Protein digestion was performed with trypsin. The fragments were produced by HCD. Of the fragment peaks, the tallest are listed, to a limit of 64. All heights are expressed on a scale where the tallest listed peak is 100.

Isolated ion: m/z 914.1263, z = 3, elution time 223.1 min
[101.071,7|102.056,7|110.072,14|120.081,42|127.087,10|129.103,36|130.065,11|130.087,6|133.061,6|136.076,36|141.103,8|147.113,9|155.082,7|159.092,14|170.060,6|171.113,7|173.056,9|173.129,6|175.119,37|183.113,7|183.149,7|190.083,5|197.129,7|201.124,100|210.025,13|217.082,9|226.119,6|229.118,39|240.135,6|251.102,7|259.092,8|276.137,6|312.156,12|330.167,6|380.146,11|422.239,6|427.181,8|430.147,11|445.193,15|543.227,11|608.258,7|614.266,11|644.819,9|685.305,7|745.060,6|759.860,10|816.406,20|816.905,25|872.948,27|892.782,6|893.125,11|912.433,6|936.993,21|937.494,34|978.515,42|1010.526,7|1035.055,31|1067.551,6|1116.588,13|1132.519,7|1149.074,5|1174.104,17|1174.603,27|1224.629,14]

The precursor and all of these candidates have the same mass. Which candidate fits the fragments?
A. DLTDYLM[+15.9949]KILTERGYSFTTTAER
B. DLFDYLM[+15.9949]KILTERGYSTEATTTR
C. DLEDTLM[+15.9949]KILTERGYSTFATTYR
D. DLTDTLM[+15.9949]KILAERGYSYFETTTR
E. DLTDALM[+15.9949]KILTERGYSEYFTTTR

Best fit: A

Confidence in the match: almost certain, 99%
Fragment annotation: 102.056 imm E, 120.081 imm F, 136.076 imm Y, 175.119 y1, 201.124 a2, 217.082 int TD, 229.118 b2, 251.102 int YS, 276.137 int M[+15.9949]K, 312.156 b3-H2O, 330.167 b3, 380.146 int TDY, 427.181 b4-H2O, 445.193 b4, 608.258 b5, 644.819 y11²⁺, 759.860 y13²⁺, 816.406 y14²⁺, 816.905 y14²⁺ 13C, 872.948 y15²⁺, 912.433 y8, 936.993 y16²⁺, 937.494 y16²⁺ 13C, 978.515 y17-CH4SO²⁺, 1010.526 y17²⁺, 1132.519 y10